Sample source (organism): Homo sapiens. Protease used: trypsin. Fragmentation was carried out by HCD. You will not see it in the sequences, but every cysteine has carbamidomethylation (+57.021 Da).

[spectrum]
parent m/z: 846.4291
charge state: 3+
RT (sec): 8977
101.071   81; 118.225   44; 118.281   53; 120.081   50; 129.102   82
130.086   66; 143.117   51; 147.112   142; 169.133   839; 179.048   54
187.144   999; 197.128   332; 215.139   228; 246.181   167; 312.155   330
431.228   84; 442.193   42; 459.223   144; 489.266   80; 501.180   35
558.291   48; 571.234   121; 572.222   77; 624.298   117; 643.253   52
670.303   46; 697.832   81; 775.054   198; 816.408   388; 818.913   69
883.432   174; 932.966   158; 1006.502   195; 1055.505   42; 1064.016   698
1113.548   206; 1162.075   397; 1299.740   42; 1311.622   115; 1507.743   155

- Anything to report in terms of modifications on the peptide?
  No, none to report.

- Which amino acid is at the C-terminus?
  K = lysine.

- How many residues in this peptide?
  It has 21 residues.

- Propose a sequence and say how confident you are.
  TLPVDFVECLMRFLPTENEVK, firm, 99%

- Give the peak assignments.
  - 187.144: a2
- 1064.016: y17(2+)
- 1162.075: y19(2+)
- 816.408: y7
- 197.128: b2-18
- 312.155: internal PVD
- 215.139: b2
- 1113.548: y18(2+)
- 775.054: y19(3+)
- 1006.502: y16(2+)
- 883.432: y14(2+)
- 246.181: y2
- 932.966: y15(2+)
- 459.223: internal PVDF
- 147.112: y1
- 571.234: internal PTENE
- 129.102: y1-18
- 489.266: y4
- 818.913: y13(2+)
- 130.086: y1-17
- 120.081: imm(F)
- 558.291: internal PVDFV
- 670.303: internal PTENEV
- 442.193: internal PTEN
- 1055.505: y17-17(2+)